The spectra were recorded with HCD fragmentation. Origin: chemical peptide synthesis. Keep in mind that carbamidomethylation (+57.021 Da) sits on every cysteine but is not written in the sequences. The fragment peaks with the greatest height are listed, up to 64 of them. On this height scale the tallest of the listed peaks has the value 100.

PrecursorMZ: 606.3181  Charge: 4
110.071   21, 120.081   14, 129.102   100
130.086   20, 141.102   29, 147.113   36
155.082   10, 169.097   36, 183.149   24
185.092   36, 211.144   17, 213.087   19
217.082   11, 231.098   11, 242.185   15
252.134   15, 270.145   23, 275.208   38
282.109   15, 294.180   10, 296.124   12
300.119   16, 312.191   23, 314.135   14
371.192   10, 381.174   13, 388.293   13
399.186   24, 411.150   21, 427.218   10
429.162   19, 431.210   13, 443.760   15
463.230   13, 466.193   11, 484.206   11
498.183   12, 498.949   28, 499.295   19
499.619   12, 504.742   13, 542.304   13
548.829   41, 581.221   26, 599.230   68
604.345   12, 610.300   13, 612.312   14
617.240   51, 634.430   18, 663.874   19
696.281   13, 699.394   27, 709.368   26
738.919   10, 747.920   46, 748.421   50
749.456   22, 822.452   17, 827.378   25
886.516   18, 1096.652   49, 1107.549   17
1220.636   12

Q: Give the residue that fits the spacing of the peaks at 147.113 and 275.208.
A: Gap: 128.095 | Match: lysine (K) | Residue mass: 128.095

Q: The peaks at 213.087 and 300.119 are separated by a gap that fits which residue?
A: Between the peaks lies a gap of 87.032, matching serine (S), for which the residue mass is 87.032.

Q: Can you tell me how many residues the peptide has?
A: A total of 22 residues.

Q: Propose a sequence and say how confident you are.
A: {"DPSESTPLTPATEPLHDFVIKK": 0.98}

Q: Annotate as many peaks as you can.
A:
y_1 147.11
y_2 275.21
y_3 388.29
y_5 634.43
y_6 749.46
y_7 886.52
y_7(2+) 443.76
y_9 1096.65
y_9(2+) 548.83
y_11(2+) 663.87
y_12(2+) 699.39
y_13(2+) 747.92
y_13(3+) 498.95
b_2 213.09
b_3 300.12
b_4 429.16
b_6 617.24
b_8 827.38
y_1-18 129.10
y_1-17 130.09
y_10-18(2+) 604.35
y_13-18(2+) 738.92
b_3-18 282.11
b_4-18 411.15
b_5-18 498.18
b_6-18 599.23
b_7-18 696.28
a_2 185.09
internal PA-28 141.10
internal PA 169.10
internal PL-28 183.15
internal PL 211.14
internal SE 217.08
internal TE 231.10
internal IK 242.19
internal TPA-18 252.13
internal TPA 270.15
internal TPL-18 294.18
internal PSE-18 296.12
internal TPL 312.19
internal PSE 314.14
internal TPAT 371.19
internal PATE 399.19
internal PLHD 463.23
internal PLHDF 610.30
internal PLHDFV 709.37
imm. H 110.07
imm. F 120.08
y_13(2+)+i 748.42

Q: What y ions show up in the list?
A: y1, y2, y3, y5, y6, y7, y9, y11, y12 and y13.

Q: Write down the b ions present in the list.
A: b2, b3, b4, b6 and b8.

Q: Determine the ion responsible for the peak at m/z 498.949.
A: The peak at m/z 498.949 is assigned to y_13(3+), which represents the last 13 residues (PATEPLHDFVIKK), charge 3+.